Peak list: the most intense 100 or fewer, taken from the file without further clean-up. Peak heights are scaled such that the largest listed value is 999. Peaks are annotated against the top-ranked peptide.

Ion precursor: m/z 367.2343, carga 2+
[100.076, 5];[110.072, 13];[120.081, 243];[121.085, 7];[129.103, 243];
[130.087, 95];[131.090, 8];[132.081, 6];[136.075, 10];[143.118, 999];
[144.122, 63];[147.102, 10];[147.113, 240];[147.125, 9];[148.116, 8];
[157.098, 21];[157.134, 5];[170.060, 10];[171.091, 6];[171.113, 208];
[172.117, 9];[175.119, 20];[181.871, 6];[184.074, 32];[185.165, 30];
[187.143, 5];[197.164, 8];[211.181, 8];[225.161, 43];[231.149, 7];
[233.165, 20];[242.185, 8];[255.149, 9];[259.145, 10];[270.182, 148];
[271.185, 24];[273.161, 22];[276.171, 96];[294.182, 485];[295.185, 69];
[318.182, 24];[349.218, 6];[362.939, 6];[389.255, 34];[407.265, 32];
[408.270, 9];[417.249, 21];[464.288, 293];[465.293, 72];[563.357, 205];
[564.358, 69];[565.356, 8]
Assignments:
mz,ion
147.11,y1 +K
294.18,y2 +F
407.27,y3 +I
464.29,y4 +G
563.36,y5 +V
171.11,b2 +GL
270.18,b3 +V
129.10,y1-H2O
130.09,y1-NH3
276.17,y2-H2O
389.26,y3-H2O
143.12,a2
242.19,a3
157.10,internal-VG
318.18,internal-GIF
417.25,internal-VGIF
120.08,imm. F
121.09,imm. F 13C
131.09,y1-NH3 13C
144.12,a2 13C
148.12,y1 13C
172.12,b2 13C
271.19,b3 13C
295.19,y2 13C
408.27,y3 13C
465.29,y4 13C
564.36,y5 13C
565.36,y5 13C2
Peptide: GLVGIFK 99%
Modified residues: none
Calculated mass: 732.4534 Da
Intensity explained: 92%
Backbone bonds with an ion: 5 of 6
Neutral mass: 732.454 Da

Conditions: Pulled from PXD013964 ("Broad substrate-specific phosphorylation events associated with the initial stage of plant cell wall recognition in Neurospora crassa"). The sample was sourced from Neurospora crassa. Experimental condition: strain: FGSC 2489; genotype: wild type; medium: Vogel's salts, pre-grown on 2% sucrose; treatment: D-xylose; dose: 2 mM; time: 2 minute. Proteins were digested with trypsin. Data acquired on Q Exactive.